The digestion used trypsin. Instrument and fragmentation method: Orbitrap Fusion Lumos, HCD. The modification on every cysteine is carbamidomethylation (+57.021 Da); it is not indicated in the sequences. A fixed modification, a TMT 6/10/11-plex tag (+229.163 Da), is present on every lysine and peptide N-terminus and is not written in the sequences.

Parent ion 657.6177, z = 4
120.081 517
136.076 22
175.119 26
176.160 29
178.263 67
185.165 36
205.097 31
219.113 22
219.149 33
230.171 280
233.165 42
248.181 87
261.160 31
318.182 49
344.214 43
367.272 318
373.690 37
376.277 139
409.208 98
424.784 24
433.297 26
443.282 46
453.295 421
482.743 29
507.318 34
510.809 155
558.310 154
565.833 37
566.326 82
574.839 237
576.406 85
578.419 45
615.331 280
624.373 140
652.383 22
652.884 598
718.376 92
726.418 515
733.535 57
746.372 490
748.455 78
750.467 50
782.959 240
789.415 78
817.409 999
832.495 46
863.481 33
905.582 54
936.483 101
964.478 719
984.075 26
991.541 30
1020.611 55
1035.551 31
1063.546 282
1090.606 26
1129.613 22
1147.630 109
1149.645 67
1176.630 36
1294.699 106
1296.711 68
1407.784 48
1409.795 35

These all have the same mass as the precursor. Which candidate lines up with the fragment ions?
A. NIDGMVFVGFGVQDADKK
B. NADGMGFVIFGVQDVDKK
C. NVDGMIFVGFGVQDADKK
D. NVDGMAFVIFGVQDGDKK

Which one? D, NVDGMAFVIFGVQDGDKK. Series b and y, matched ions: 5 for A, 5 for B, 9 for C and 23 for D.

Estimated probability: 99%
What each peak is:
* 376.277 = y1 +K
* 733.535 = y2 +K
* 367.272 = y2++
* 424.784 = y3++ +D
* 905.582 = y4 +G
* 453.295 = y4++
* 1020.611 = y5 +D
* 510.809 = y5++
* 574.839 = y6++ +Q
* 624.373 = y7++ +V
* 652.884 = y8++ +G
* 726.418 = y9++ +F
* 782.959 = y10++ +I
* 832.495 = y11++ +V
* 344.214 = b1 +N
* 443.282 = b2 +V
* 558.310 = b3 +D
* 615.331 = b4 +G
* 746.372 = b5 +M
* 817.409 = b6 +A
* 964.478 = b7 +F
* 1063.546 = b8 +V
* 1176.630 = b9 +I
* 565.833 = y6-H2O++
* 566.326 = y6-NH3++
* 718.376 = a5
* 789.415 = a6
* 936.483 = a7
* 1035.551 = a8
* 205.097 = internal FG
* 219.113 = internal AF
* 233.165 = internal IF-CO
* 261.160 = internal IF
* 318.182 = internal AFV
* 120.081 = imm(F)
* 230.171 = whole tag